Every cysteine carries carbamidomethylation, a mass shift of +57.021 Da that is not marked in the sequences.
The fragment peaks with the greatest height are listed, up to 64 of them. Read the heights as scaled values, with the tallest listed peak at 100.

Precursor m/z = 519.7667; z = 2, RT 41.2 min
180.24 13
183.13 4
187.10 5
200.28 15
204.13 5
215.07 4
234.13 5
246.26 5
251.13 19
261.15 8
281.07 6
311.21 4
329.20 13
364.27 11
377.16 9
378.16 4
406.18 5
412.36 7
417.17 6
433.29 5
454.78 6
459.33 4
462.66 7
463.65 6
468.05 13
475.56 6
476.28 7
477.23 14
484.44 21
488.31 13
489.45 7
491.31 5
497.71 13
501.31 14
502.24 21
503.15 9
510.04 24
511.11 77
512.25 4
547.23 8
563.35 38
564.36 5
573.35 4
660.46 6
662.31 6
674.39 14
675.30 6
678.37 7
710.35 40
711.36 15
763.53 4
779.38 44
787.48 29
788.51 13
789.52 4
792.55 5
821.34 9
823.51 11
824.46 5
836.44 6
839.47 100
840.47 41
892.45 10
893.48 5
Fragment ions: {"377.16": "y3 +TEK", "563.35": "y4 +W", "710.35": "y5 +F", "839.47": "y6 +E", "484.44": "y7^2+ +K", "200.28": "b2 +AK", "329.20": "b3 +E", "476.28": "b4 +F", "662.31": "b5 +W", "763.53": "b6 +T", "892.45": "b7 +E", "821.34": "y6-H2O", "183.13": "b2-NH3", "311.21": "b3-H2O", "459.33": "b4-NH3", "511.11": "parent-H2O^2+", "564.36": "y4 13C", "711.36": "y5 13C", "840.47": "y6 13C", "893.48": "b7 13C"}
ID: AKEFWTEK
P(correct): 0.99
Other candidates: n/a
Theoretical neutral mass: 1037.5182 Da
Bond coverage: 7 of 7
Observed mass: 1037.519 Da
Residues whose order the peaks leave open: none

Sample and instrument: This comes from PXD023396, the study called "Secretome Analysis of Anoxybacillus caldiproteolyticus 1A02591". In terms of species, the sample is from Thermaerobacillus caldiproteolyticus. Culture supernatant after 12 h at 55°C in casein medium; proteins precipitated with TCA/acetone, denatured in guanidine-HCl, reduced, alkylated, trypsin digested, ZipTip C18 desalted; LC-MS/MS on LTQ Orbitrap Elite. The sample: strain: 1A02591; material: culture supernatant (secretome); medium: casein medium (0.3% casein, 0.2% yeast extract, artificial seawater, pH 7.5); time: 12 h growth at 55°C; extract: TCA/acetone precipitated proteins, trypsin digest; genome: JAEILW000000000. Peptides were produced with trypsin as the protease. Run on LTQ Orbitrap Elite, fragmented with CID. Expect fragment mass errors of up to 0.5 m/z.